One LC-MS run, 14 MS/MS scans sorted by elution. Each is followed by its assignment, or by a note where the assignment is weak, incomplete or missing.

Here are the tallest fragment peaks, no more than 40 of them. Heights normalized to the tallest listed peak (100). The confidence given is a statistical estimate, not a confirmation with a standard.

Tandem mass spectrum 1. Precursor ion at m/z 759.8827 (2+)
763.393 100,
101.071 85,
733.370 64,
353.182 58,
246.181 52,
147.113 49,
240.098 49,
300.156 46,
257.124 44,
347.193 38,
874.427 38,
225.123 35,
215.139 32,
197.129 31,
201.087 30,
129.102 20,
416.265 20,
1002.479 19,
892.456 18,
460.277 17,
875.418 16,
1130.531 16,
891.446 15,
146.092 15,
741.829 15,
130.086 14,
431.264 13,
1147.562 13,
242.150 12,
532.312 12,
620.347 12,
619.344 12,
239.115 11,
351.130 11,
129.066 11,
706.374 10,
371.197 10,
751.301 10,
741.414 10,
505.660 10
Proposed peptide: ELQQQQGSSTGQVK via the M+1 peak
Certainty: very high
Molecular formula: C61H104N20O25; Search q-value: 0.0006; Residues whose order the peaks leave open: E1-Q3, G11-Q12
Fragment ions: 147.113 is y1, 246.181 is y2, 431.264 is y4, 532.312 is y5, 619.344 is y6, 706.374 is y7, 763.393 is y8, 891.446 is y9, 1147.562 is y11, 371.197 is b3, 129.102 is y1-H2O, 130.086 is y1-NH3, 874.427 is y9-NH3, 1002.479 is y10-NH3, 1130.531 is y11-NH3, 225.123 is b2-H2O, 353.182 is b3-H2O, 215.139 is a2, 242.150 is int LQ, 257.124 is int QQ, 101.071 is imm. Q, 620.347 is y6 isotope, 892.456 is y9 isotope

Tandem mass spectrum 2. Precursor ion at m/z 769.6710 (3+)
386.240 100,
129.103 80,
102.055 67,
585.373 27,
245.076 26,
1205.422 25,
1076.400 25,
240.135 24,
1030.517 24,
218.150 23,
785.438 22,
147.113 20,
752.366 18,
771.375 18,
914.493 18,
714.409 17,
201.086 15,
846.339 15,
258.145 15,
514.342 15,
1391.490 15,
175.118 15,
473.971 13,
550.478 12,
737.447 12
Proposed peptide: KEDATGEDDDEADEAEAKPAAK via the M+2 peak
Certainty: very high
Molecular formula: C92H145N25O44; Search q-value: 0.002; Residues whose order the peaks leave open: K1-E2, D3-D8, A12-D13, P19-A20
Fragment ions: 147.113 is y1, 218.150 is y2, 386.240 is y4, 514.342 is y5, 585.373 is y6, 714.409 is y7, 785.438 is y8, 914.493 is y9, 258.145 is b2, 846.339 is b8, 1076.400 is b10, 1205.422 is b11, 1391.490 is b13, 129.103 is y1-H2O, 240.135 is b2-H2O, 201.086 is int EA, 245.076 is int ED, 102.055 is imm. E

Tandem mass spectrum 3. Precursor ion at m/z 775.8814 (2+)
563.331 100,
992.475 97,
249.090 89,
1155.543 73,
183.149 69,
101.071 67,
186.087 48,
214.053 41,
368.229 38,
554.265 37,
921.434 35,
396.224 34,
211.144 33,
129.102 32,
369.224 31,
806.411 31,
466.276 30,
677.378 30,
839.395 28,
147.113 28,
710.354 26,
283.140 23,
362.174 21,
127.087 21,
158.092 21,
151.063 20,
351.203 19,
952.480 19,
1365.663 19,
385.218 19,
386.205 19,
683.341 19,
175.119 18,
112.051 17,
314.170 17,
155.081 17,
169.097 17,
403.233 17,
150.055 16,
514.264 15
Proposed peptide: (+57.02)-AGPLYADENPPPPR
Certainty: moderate
Fragment ions: 175.119 is y1, 369.224 is y3, 466.276 is y4, 563.331 is y5, 677.378 is y6, 806.411 is y7, 921.434 is y8, 992.475 is y9, 1155.543 is y10, 1365.663 is y12, 683.341 is y12 2+, 186.087 is b2, 283.140 is b3, 396.224 is b4, 101.071 is a1, 158.092 is a2, 368.229 is a4, 127.087 is int GP-CO, 155.081 is int GP, 183.149 is int PL-CO, 211.144 is int PL

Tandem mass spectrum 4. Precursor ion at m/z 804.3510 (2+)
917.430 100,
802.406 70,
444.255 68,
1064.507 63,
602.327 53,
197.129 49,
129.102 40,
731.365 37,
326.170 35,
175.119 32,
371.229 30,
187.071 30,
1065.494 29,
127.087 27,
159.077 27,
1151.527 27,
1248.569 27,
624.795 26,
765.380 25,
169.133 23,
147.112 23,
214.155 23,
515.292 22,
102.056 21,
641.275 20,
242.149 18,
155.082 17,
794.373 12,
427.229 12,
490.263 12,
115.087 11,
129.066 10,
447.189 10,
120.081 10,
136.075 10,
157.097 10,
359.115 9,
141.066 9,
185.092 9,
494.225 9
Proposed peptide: GEDGPSFDAESAPTAR via the M+1 peak
Certainty: very high
Molecular formula: C66H99N19O28; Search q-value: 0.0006; Residues whose order the peaks leave open: G1-E2, D3-G4, P13-A15
Fragment ions: 175.119 is y1, 444.255 is y4, 515.292 is y5, 602.327 is y6, 731.365 is y7, 802.406 is y8, 917.430 is y9, 1064.507 is y10, 1151.527 is y11, 1248.569 is y12, 624.795 is y12 2+, 187.071 is b2, 359.115 is b4, 427.229 is y4-NH3, 159.077 is a2, 127.087 is int GP-CO, 155.082 is int GP, 157.097 is int PS-CO, 185.092 is int PS, 447.189 is int PSFD, 102.056 is imm. E, 120.081 is imm. F

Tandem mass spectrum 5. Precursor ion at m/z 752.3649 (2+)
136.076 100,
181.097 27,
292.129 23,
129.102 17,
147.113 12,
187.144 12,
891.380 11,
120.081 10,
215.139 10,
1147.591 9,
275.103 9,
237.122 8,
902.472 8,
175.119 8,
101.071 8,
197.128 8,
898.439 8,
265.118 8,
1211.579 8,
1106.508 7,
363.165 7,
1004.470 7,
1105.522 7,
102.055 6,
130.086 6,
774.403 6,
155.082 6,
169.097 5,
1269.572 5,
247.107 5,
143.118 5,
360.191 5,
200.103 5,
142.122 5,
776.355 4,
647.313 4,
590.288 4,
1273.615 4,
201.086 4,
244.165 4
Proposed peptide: YQAEIDAM(+15.99)YAALK via the M+1 peak
Certainty: moderate
Fragment ions: 147.113 is y1, 898.439 is y8, 292.129 is b2, 363.165 is b3, 129.102 is y1-H2O, 130.086 is y1-NH3, 1147.591 is y11-CH4SO, 275.103 is b2-NH3, 200.103 is int QA, 201.086 is int AE, 101.071 is imm. Q, 102.055 is imm. E, 136.076 is imm. Y

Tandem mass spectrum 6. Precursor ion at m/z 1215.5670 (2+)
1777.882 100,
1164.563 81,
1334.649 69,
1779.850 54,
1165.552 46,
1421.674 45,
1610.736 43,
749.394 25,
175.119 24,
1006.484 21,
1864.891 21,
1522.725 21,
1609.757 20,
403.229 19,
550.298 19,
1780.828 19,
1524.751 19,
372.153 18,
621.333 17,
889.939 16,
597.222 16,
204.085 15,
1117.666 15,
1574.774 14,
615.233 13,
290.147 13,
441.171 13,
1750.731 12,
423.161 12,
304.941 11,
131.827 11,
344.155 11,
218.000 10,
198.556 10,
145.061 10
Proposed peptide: SGSSASSSPASTSGLSAEQQAFLDR via the M+2 peak
Certainty: very high
Molecular formula: C98H158N30O42; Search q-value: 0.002; Residues whose order the peaks leave open: S1-G2, S3-S7, P9-A10, G14-L15, S16-A17, E18-Q19
Fragment ions: 175.119 is y1, 290.147 is y2, 403.229 is y3, 550.298 is y4, 621.333 is y5, 749.394 is y6, 1006.484 is y8, 1164.563 is y10, 1334.649 is y12, 1421.674 is y13, 1522.725 is y14, 1609.757 is y15, 1777.882 is y17, 1864.891 is y18, 145.061 is b2, 372.153 is b5-H2O

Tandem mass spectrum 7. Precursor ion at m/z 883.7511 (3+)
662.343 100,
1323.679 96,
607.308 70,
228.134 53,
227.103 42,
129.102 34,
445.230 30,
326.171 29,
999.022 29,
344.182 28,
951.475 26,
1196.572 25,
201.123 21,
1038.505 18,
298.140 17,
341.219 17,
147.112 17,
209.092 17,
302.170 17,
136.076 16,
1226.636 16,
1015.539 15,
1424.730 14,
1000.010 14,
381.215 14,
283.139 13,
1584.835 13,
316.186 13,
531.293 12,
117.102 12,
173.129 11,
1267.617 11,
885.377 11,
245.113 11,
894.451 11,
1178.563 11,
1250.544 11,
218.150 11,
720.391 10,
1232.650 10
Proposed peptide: VQLADEYM(+15.99)SGASLAGTSGSSLPEAYK via the M+1 peak
Certainty: high
Molecular formula: C113H178N28O43S; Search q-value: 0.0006; Residues whose order the peaks leave open: V1-Q2, A4-L13, G15-T16, P22-E23, A24-Y25
Fragment ions: 147.112 is y1, 381.215 is y3, 607.308 is y5, 720.391 is y6, 894.451 is y8, 951.475 is y9, 1038.505 is y10, 1196.572 is y12, 1267.617 is y13, 228.134 is b2, 341.219 is b3, 129.102 is y1-H2O, 1178.563 is y12-H2O, 1250.544 is b12-H2O, 298.140 is int PEA, 136.076 is imm. Y

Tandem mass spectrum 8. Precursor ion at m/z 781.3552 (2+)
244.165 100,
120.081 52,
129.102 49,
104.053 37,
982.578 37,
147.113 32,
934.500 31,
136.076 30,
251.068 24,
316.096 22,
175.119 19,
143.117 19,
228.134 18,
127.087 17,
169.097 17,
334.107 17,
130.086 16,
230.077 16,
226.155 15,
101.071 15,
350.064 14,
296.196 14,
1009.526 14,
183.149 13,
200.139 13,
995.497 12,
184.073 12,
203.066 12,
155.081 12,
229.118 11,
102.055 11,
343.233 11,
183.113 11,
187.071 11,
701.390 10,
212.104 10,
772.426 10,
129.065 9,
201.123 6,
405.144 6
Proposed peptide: DSMAM(+15.99)YQDLFVPK via the M+1 peak
Certainty: very high
Molecular formula: C69H105N15O22S2; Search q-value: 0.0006; Residues whose order the peaks leave open: D1-S2, Y6-F10
Fragment ions: 147.113 is y1, 244.165 is y2, 343.233 is y3, 1009.526 is y8, 203.066 is b2, 334.107 is b3, 405.144 is b4, 129.102 is y1-H2O, 130.086 is y1-NH3, 226.155 is y2-H2O, 701.390 is y6-NH3, 316.096 is b3-H2O, 201.123 is int DL-CO, 229.118 is int DL, 101.071 is imm. Q, 104.053 is imm. M, 120.081 is imm. F, 136.076 is imm. Y

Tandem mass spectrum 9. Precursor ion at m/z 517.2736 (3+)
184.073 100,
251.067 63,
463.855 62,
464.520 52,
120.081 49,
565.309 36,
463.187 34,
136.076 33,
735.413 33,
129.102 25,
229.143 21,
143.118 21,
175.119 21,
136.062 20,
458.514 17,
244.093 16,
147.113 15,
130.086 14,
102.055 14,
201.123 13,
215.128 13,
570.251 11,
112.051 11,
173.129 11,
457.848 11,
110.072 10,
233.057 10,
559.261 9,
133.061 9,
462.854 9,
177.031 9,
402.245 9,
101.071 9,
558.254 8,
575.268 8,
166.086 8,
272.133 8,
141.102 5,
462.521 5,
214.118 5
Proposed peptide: DQLTDAAVGIYLNR via the M+1 peak
Certainty: high
Molecular formula: C67H109N19O23; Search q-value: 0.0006; Residues whose order the peaks leave open: D1-Q2, L3-V8, G9-I10, L12-N13
Fragment ions: 175.119 is y1, 402.245 is y3, 565.309 is y4, 735.413 is y6, 244.093 is b2, 272.133 is y2-NH3, 101.071 is imm. Q, 136.076 is imm. Y

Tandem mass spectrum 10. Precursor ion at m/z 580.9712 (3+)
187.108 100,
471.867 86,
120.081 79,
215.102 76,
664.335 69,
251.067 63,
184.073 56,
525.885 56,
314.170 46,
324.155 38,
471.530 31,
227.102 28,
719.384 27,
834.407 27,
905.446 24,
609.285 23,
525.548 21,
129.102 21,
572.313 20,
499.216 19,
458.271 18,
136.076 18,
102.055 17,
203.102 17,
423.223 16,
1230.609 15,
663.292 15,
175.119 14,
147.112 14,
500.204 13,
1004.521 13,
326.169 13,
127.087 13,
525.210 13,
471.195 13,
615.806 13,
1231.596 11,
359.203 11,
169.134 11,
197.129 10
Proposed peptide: DVVVPPEVADFNVRPS via the M+1 peak
Certainty: very high
Molecular formula: C78H122N20O25; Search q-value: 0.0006; Residues whose order the peaks leave open: D1-V2, P6-E7, P15-S16
Fragment ions: 203.102 is y2, 359.203 is y3, 458.271 is y4, 572.313 is y5, 719.384 is y6, 834.407 is y7, 905.446 is y8, 1004.521 is y9, 1230.609 is y11, 615.806 is y11 2+, 664.335 is y12 2+, 215.102 is b2, 314.170 is b3, 187.108 is a2, 169.134 is int VP-CO, 197.129 is int VP, 227.102 is int PE, 324.155 is int PPE, 326.169 is int PEV, 423.223 is int VPPE, 609.285 is int PPEVAD, 102.055 is imm. E, 120.081 is imm. F

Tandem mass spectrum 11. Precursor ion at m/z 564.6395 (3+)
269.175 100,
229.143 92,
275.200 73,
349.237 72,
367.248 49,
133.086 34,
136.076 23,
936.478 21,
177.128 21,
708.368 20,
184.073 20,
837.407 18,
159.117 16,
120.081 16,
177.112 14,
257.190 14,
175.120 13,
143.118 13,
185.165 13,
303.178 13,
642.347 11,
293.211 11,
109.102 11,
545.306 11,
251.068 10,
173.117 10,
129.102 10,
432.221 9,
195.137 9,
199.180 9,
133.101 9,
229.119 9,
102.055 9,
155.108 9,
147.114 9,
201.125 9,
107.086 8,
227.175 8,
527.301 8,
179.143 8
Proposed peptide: LVESNVIVEYLEQR via the M+1 peak
Certainty: very high
Molecular formula: C75H123N19O25; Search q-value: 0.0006; Residues whose order the peaks leave open: L1-V6
Fragment ions: 175.120 is y1, 303.178 is y2, 432.221 is y3, 545.306 is y4, 708.368 is y5, 837.407 is y6, 936.478 is y7, 642.347 is b6, 527.301 is y4-H2O, 185.165 is a2, 102.055 is imm. E, 136.076 is imm. Y

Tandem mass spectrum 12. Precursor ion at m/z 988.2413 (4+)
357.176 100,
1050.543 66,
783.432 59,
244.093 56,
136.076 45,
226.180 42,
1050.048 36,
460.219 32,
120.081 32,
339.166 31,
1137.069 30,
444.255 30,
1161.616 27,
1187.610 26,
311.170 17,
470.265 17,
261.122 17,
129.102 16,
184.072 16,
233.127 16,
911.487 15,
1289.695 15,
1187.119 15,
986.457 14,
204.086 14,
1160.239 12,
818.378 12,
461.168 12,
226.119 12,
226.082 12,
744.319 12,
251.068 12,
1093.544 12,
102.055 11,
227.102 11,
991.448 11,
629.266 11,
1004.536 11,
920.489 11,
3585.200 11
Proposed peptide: ENLLPYAQPTM(+15.99)DSVVSSPYYSSLVQHLQPIEPTRA via the M+3 peak
Certainty: low
Other candidates: ENLLPYAQ(+0.98)PTM(+15.99)DSVVSSPYYSSLVQHLQPIEPTRA via the M+2 peak - low
Deamidation and a 13C precursor both add about 1 Da.
Fragment ions for the first candidate: 444.255 is y4, 783.432 is y7, 911.487 is y8, 1161.616 is y10, 1289.695 is y11, 1050.048 is y18 2+, 1093.544 is y19 2+, 1137.069 is y20 2+, 244.093 is b2, 357.176 is b3, 470.265 is b4, 226.082 is b2-H2O, 339.166 is b3-H2O, 102.055 is a1, 226.119 is int QP, 227.102 is int EP, 233.127 is int PY-CO, 261.122 is int PY, 460.219 is int PYAQ, 461.168 is int PTM(+15.99)D, 136.076 is imm. Y, 1050.543 is y18 2+ isotope

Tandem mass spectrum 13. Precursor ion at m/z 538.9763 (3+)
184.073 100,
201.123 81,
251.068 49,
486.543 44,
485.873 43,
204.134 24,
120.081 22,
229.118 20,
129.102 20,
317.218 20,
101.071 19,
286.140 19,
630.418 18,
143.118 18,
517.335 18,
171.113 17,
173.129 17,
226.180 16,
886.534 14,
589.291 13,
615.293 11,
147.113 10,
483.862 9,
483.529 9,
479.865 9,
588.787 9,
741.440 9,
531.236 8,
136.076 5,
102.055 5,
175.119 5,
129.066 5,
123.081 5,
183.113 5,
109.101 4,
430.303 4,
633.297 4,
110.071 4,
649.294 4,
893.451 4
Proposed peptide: DLGLESIGAQLSLLGK via the M+1 peak
Certainty: very high
Molecular formula: C71H124N18O24; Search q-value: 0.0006; Residues whose order the peaks leave open: D1-L2, L4-S6, G8-Q10
Fragment ions: 147.113 is y1, 204.134 is y2, 317.218 is y3, 430.303 is y4, 517.335 is y5, 630.418 is y6, 886.534 is y9, 229.118 is b2, 286.140 is b3, 615.293 is b6, 129.102 is y1-H2O, 201.123 is a2, 101.071 is imm. Q, 102.055 is imm. E

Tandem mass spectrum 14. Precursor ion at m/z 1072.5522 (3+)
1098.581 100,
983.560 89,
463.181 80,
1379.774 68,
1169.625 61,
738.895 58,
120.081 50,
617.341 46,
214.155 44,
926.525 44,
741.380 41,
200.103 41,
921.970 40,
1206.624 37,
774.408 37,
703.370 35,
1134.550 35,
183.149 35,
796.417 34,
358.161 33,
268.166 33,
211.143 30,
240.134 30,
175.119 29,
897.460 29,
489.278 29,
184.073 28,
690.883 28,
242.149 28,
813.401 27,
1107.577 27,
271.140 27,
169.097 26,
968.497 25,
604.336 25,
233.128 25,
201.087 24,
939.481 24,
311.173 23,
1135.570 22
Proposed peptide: LDEIGADVIELGFPYSDPLADGPVIQAAATR via the M+2 peak
Certainty: high
Molecular formula: C144H225N35O48; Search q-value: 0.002; Residues whose order the peaks leave open: L1-E3, I4-V8, I9-D17, P18-L19, P23-I25, A27-T30
Fragment ions: 175.119 is y1, 489.278 is y5, 617.341 is y6, 926.525 is y9, 983.560 is y10, 1098.581 is y11, 1169.625 is y12, 1379.774 is y14, 358.161 is b3, 813.401 is b8, 738.895 is y15-H2O 2+, 1135.570 is y22-H2O 2+, 183.149 is int PL-CO, 200.103 is int QA, 211.143 is int PL, 214.155 is int IQ-CO, 242.149 is int IQ, 271.140 is int QAA, 463.181 is int PYSD, 120.081 is imm. F

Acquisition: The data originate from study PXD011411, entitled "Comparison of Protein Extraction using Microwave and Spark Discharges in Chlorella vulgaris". The sample material stems from Chlorella vulgaris. The study compares protein extraction from the green alga Chlorella vulgaris by classical microwave treatment and by a self-developed spark discharge (plasma), and looks at protein modifications to judge which method is gentler. Proteins were recovered from the supernatant and the pellet, processed either directly after treatment or after 2 h incubation on ice. Conditions of this sample: material: whole cells; treatment: spark discharge; extract: pellet; time: directly processed. Protein digestion was performed with trypsin. Instrument = Q Exactive; fragmentation = HCD.